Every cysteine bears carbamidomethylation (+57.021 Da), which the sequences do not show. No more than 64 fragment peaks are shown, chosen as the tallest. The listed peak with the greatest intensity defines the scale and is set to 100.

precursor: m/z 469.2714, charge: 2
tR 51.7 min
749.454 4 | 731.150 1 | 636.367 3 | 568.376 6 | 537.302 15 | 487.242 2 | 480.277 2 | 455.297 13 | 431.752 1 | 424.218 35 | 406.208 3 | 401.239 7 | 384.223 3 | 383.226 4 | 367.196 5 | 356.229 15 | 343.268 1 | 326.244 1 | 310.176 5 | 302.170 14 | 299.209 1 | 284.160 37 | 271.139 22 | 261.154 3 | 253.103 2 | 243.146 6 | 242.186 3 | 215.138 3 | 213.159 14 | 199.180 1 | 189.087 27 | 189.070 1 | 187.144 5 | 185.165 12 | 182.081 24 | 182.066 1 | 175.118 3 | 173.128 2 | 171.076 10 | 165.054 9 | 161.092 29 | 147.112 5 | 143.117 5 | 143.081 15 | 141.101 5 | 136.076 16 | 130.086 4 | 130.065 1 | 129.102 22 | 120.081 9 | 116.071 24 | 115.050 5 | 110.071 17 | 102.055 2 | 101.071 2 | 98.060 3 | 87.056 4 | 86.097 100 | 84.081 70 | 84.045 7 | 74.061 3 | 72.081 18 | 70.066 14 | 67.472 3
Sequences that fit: {"TSIVYK(+114.04)I": "90%"}
Modified residues: a diglycine remnant of ubiquitin on K6
Share of listed intensity explained: 47%
Bonds covered: 3 of 6
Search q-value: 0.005
Protein: Receptor-type tyrosine-protein phosphatase eta (Ptprj, Q64455)
Protein positions: 297-303
Precursor neutral mass: 936.528 Da
Specificity: one end was not made by the enzyme
Assigned peaks:
72.081 → V immonium
74.061 → a(1)
86.097 → L/I immonium
136.076 → Y immonium
161.092 → a(2)
171.076 → b(2)-H2O
185.165 → internal-IV-CO
189.087 → b(2)
213.159 → internal-IV
284.160 → b(3)-H2O
302.170 → b(3)
310.176 → y(4)-NH3++
356.229 → y(2)-H2O
383.226 → b(4)-H2O
401.239 → b(4)
406.208 → internal-YK(+114.04)
537.302 → y(3)
636.367 → y(4)
749.454 → y(5)

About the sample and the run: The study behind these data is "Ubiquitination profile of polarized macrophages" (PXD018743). This sample is of Mus musculus origin. Sample details: material: macrophages; treatment: lipopolysaccharide; extract: K-ε-GG ubiquitin remnant peptide enrichment. The peptides come from proteins digested with trypsin. Instrument: Q Exactive, HCD.